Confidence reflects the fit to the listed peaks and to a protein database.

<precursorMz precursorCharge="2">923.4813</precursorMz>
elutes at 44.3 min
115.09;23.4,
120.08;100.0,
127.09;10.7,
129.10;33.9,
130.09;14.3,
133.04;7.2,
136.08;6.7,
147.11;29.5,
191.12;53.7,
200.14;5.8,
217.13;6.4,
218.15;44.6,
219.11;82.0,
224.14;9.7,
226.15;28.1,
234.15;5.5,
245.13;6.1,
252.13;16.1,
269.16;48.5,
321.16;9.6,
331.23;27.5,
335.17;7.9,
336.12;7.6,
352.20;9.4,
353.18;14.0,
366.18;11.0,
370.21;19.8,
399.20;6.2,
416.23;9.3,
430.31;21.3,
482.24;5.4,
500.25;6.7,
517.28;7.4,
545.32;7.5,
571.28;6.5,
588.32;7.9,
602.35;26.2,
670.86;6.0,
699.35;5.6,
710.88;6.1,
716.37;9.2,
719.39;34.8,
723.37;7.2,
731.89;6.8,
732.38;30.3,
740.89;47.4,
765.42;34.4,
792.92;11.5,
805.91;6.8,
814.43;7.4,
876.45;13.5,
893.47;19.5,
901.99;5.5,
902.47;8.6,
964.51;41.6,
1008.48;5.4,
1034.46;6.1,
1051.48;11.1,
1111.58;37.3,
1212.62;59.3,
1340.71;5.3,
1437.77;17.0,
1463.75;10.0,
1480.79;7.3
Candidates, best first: no reliable match

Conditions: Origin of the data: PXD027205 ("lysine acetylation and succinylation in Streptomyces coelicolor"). The sample material stems from Streptomyces coelicolor. Conditions of this sample: strain: M145; material: mycelium cells; medium: TSB with 50 mM glucose; time: log phase, 2 days. The sample was digested using trypsin. Spectra were acquired by HCD fragmentation; the instrument was Q Exactive HF-X.